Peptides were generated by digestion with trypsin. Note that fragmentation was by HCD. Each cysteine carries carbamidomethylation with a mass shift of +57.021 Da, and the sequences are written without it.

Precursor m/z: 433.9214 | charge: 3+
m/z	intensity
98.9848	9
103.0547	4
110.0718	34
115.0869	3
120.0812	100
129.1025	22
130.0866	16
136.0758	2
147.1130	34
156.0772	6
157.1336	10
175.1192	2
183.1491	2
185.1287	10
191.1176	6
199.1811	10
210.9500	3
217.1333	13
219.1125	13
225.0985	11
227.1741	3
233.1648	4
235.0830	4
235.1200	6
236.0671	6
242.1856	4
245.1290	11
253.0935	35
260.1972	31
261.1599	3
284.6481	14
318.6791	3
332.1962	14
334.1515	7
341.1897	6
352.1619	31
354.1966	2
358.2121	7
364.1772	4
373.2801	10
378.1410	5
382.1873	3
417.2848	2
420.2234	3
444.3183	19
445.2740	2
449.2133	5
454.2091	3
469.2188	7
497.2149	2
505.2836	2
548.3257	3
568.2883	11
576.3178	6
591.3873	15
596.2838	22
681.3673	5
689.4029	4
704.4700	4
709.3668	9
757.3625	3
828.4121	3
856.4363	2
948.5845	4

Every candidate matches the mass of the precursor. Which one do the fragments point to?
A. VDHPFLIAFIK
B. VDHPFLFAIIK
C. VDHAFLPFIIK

Answer: B (VDHPFLFAIIK). Per candidate, the matched b and y ions number 9 for A, 12 for B and 5 for C.

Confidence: 0.99
Fragment matches:
imm(H)	110.0718
imm(F)	120.0812
y1-H2O	129.1025
y1-NH3	130.0866
y1	147.1130
AI-CO internal	157.1336
AI internal	185.1287
FA-CO internal	191.1176
II-CO internal	199.1811
PF-CO internal	217.1333
FA internal	219.1125
DH-CO internal	225.0985
II internal	227.1741
FL-CO internal	233.1648
HP internal	235.1200
y2-H2O	242.1856
PF internal	245.1290
DH internal	253.0935
y2	260.1972
FL internal	261.1599
LFA internal	332.1962
b3-H2O	334.1515
b3	352.1619
PFL internal	358.2121
y3	373.2801
HPF internal	382.1873
y4	444.3183
b4	449.2133
DHPF internal	497.2149
PFLF internal	505.2836
a5	568.2883
PFLFA internal	576.3178
y5	591.3873
b5	596.2838
a6	681.3673
PFLFAI internal	689.4029
y6	704.4700
b6	709.3668
b7	856.4363
y8	948.5845